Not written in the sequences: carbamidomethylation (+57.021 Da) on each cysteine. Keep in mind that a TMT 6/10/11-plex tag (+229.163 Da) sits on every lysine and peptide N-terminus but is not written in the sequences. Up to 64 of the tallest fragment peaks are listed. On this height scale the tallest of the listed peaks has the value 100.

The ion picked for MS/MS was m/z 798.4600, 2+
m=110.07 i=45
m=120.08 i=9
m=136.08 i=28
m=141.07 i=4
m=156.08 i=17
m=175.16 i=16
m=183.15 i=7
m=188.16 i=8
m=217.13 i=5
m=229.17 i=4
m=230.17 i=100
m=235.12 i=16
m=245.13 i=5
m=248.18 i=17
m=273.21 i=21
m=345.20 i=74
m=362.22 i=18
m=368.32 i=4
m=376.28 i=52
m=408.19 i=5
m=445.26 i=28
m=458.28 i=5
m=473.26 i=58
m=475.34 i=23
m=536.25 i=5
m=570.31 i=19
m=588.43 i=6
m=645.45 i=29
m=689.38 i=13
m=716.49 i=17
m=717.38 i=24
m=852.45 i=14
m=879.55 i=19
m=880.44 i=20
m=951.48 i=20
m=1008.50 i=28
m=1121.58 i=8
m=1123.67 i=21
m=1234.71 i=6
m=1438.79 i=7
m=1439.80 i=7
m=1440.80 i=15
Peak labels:
230.17,intact tag
345.20,b1+
473.26,b2+
376.28,y1+
645.45,y4+
445.26,a2+
1008.50,b7+
136.08,imm(Y)
717.38,b4+
475.34,y2+
1123.67,y8+
880.44,b5+
951.48,b6+
879.55,y6+
570.31,b3+
716.49,y5+
852.45,a5+
689.38,a4+
120.08,imm(F)
1121.58,b8+
1234.71,y9-NH3+
588.43,y3+
408.19,internal PFY
536.25,internal QPFY
245.13,internal PF
217.13,internal PF-CO
Shortlist: {"DQPFYAGLVK": 0.99}
Error: -4.4 ppm; Intensity explained: 75%; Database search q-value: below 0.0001; From protein: Nucleoside diphosphate kinase (nme2b.2, Q7SXL4); Location: 58-67; Precursor neutral mass: 1594.905 Da

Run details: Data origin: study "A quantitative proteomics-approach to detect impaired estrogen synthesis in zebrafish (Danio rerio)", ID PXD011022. The sample is from Danio rerio. Zebrafish were exposed for 21 days to the aromatase inhibitor fadrozole at 0, 0.1, 1 and 10 µg/L in a fish short-term reproduction assay to link aromatase inhibition with reproductive effects. Liver and gonad proteomes of each sex were quantified by TMT-6plex, with the dose groups and replicates pooled into one multiplexed run per tissue. Experimental condition: material: testis; time: 21 days exposure. The digesting enzyme was trypsin. Instrument used: Q Exactive.